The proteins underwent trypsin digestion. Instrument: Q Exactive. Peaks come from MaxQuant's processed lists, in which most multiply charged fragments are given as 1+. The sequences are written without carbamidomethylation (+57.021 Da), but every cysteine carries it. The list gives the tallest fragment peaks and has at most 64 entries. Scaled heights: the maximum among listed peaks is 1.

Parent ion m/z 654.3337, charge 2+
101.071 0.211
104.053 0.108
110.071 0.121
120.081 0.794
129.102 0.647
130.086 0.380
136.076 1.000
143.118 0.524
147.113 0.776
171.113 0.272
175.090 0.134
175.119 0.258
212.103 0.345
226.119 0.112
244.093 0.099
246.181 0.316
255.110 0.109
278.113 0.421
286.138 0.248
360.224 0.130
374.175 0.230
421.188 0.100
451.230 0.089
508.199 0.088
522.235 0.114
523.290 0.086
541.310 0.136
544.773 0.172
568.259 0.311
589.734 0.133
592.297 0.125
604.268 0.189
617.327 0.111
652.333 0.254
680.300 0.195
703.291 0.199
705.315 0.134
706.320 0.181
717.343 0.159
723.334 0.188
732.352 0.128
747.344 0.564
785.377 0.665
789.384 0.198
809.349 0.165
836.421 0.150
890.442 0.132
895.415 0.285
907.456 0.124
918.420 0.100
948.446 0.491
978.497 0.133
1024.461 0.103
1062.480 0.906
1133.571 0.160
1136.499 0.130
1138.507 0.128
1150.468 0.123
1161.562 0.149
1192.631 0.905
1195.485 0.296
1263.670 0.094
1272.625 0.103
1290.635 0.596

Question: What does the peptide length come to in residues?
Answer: Number of residues: 11.

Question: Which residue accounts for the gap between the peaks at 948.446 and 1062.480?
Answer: The observed gap, 114.034, agrees with the residue mass of asparagine (N), 114.043.

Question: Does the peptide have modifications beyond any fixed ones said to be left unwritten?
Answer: No modification to report.

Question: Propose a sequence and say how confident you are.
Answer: DRGVLDEYNVK 99%

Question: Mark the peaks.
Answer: 129.102: y1-H2O | 130.086: y1-NH3 | 136.076: Imm-Y | 147.113: y1 | 246.181: y2 | 255.110: b2-NH3 | 360.224: y3 | 523.290: y4 | 541.310: b5 | 652.333: y5 | 785.377: b7 | 948.446: b8 | 1062.480: b9 | 1161.562: b10 | 1192.631: y10